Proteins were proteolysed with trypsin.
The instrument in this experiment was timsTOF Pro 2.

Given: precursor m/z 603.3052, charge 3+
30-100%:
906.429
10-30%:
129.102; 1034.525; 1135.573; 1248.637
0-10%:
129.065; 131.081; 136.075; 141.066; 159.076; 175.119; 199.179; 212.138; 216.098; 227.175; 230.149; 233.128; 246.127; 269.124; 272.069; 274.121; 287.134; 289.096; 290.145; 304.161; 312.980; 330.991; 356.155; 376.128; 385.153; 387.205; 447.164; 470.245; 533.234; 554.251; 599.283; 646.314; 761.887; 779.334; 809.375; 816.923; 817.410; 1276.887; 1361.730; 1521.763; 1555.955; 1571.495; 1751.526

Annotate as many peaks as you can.
y1 = 175.119; y2 = 290.145; y4 = 533.234; y5 = 646.314; y6 = 809.375; y7 = 906.429; y8 = 1034.525; y9 = 1135.573; y10 = 1248.637; y11 = 1361.730; y12 = 1521.763; b2 = 159.076; b3 = 287.134; b4 = 447.164; b2-H2O = 141.066; b3-H2O = 269.124; a2 = 131.081; internal-II-CO = 199.179; internal-TK-H2O = 212.138; internal-SQ = 216.098; internal-II = 227.175; internal-TK = 230.149; internal-C(cam)I-CO = 246.127; internal-C(cam)I = 274.121; internal-QC(cam) = 289.096; internal-SQC(cam) = 376.128; internal-C(cam)II = 387.205; imm. Y = 136.075

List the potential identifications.
1) ASQC(cam)IITKPYLNEDR (prob. 99%)

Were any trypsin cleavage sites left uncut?
Missed cleavages: none.

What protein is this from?
KOW domain-containing protein (GSPATT00024549001, A0E951), residues 100 to 114 (shared; other genes: 3).